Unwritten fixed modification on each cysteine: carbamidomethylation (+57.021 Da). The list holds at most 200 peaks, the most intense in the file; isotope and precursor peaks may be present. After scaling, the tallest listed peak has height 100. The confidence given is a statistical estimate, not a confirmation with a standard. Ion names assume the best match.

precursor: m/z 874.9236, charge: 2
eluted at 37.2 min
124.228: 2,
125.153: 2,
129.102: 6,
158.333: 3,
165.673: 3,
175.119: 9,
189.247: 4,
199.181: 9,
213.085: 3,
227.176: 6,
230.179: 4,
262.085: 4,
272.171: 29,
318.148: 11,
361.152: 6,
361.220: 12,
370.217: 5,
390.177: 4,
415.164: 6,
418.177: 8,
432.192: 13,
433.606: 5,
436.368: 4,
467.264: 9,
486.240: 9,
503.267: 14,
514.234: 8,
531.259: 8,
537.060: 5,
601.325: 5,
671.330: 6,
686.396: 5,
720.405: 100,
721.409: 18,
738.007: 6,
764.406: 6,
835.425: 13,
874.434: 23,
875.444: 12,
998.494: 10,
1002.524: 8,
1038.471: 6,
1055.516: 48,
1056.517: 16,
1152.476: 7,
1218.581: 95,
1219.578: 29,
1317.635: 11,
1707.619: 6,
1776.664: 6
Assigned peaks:
  720.41 y6
  1218.58 y10
  1055.52 y9
  1219.58 y10 iso1
  721.41 y6 iso1
  1056.52 y9 iso1
  503.27 a5
  835.43 y7
  432.19 b4
  361.22 y3
  1317.64 y11
  318.15 b3
  998.49 y8
  175.12 y1
  467.26 b5-CH4SO
  514.23 b5-NH3
  531.26 b5
  418.18 internal GM[+15.9949]NV
  415.16 b4-NH3
  361.15 internal M[+15.9949]NV
  262.09 internal M[+15.9949]N
  213.09 internal DP
Best hit: LGM[+15.9949]NVYGYDPYVSVR
Estimated confidence: 99%
PTMs: oxidation on M3; Molecular formula: C79H117N19O24S; Precursor mass error: +5.0 ppm; Intensity explained: 70%; Bonds covered: 9 of 14; From protein: D-3-phosphoglycerate dehydrogenase (pdxB, B0MCE6); Residues: 157-171; Taxon: Anaerostipes caccae; Residues whose order the peaks leave open: L1-M3, P10-V12, S13-V14

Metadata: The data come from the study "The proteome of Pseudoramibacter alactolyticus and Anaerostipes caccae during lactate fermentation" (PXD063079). Organisms in this study: Anaerostipes caccae and Pseudoramibacter alactolyticus. The sample: material: cells; time: mid-exponential phase. The digest was prepared with trypsin. Run on Q Exactive, fragmented with HCD.